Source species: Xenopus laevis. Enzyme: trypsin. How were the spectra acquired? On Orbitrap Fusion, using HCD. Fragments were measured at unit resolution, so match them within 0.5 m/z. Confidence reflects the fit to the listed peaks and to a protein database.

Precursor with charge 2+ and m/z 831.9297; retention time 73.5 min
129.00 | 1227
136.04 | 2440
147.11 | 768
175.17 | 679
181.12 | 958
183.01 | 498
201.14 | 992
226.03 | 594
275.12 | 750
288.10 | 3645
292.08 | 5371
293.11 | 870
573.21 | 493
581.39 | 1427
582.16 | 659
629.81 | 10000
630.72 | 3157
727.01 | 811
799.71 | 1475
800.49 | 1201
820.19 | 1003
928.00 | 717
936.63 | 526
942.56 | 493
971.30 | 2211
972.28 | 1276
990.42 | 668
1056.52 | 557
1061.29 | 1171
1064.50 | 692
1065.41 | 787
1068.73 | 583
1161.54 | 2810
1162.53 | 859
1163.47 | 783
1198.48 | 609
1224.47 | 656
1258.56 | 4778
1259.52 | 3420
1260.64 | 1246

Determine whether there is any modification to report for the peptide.
No, none.

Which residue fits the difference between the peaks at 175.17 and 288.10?
Measured gap 112.93 versus residue mass 113.08: a match to leucine or isoleucine (L/I).

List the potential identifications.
{"YQIPPGAELQYDIR": 0.99}

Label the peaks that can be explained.
y1 175.17; b2-17 275.12; y2 288.10; b2 292.08; y10^2 or b5-18 581.39; y11^2 629.81; y8-17 990.42; y9 1064.50; y10 1161.54; y10 13C 1162.53; y11 1258.56; y11 13C 1259.52